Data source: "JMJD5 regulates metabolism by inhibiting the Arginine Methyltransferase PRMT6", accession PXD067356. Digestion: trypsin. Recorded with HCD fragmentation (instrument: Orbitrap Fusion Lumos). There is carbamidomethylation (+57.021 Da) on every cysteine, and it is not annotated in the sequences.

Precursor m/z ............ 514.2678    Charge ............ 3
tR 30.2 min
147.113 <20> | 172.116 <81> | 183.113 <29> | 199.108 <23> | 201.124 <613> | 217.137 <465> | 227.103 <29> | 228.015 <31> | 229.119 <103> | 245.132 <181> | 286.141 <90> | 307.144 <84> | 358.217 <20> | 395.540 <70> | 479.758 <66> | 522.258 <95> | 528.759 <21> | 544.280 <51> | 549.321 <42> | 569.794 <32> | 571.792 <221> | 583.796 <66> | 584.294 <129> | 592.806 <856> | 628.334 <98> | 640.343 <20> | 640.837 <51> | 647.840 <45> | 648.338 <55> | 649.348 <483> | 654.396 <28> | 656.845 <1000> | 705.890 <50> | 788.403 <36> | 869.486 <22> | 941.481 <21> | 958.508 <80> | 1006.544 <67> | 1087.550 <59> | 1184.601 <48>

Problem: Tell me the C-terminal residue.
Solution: Residue: lysine (K).

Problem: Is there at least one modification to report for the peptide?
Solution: No.

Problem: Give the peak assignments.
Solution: y1 147.113; a2 201.124; b2 229.119; b3 286.141; y2 307.144; y8++ 522.258; y9++ 571.792; y10++ 628.334; y11-H2O++ 647.840; y11-NH3++ 648.338; y11++ 656.845

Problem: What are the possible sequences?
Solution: DLGLVLRDQSHCK
Conf.: near certain, 99%

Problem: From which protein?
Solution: Terminal uridylyltransferase 4 (TUT4, Q5TAX3, Homo sapiens), residues 85 to 97.

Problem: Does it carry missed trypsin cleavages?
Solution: Missed after R7; count 1.